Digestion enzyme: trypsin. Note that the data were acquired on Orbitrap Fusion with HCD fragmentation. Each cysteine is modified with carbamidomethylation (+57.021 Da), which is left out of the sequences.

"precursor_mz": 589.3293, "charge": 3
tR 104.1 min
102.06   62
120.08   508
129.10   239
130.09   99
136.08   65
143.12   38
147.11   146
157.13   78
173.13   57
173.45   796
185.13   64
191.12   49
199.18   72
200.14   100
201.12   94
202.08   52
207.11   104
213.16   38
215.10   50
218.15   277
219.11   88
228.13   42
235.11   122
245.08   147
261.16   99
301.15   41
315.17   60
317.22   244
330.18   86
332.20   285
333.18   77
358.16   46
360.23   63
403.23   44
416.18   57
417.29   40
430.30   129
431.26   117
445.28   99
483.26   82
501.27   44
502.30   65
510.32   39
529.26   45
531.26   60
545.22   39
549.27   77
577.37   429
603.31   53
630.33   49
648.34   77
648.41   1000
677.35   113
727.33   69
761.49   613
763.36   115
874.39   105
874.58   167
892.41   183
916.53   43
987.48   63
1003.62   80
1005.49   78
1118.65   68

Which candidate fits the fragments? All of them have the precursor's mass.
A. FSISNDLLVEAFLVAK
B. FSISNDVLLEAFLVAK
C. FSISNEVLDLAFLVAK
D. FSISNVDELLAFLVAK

D. Matched b and y ion counts: 8 for A, 10 for B, 10 for C and 16 for D.

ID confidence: very strong
Peak identities: 648.41 is y6, 761.49 is y7, 120.08 is F immonium, 577.37 is y5, 332.20 is internal LAF, 218.15 is y2, 317.22 is y3, 129.10 is y1-H2O, 892.41 is b8, 874.58 is y8, 245.08 is internal DE, 147.11 is y1, 430.30 is y4, 235.11 is b2, 431.26 is internal AFLV, 763.36 is b7, 874.39 is b8-H2O, 207.11 is a2, 200.14 is y2-H2O, 130.09 is y1-NH3, 445.28 is internal LLAF, 261.16 is internal FL, 201.12 is y2-NH3, 219.11 is internal AF, 330.18 is b3-H2O, 1003.62 is y9, 1005.49 is b9, 157.13 is internal LA-CO, 648.34 is b6, 549.27 is b5, 1118.65 is y10, 185.13 is internal LA, 987.48 is b9-H2O, 360.23 is internal FLV, 102.06 is E immonium, 531.26 is b5-H2O, 315.17 is internal ISN, 416.18 is internal SNVD, 202.08 is internal SN, 215.10 is internal VD, 191.12 is internal AF-CO, 630.33 is b6-H2O, 358.16 is internal DEL, 301.15 is internal SNV, 213.16 is internal LV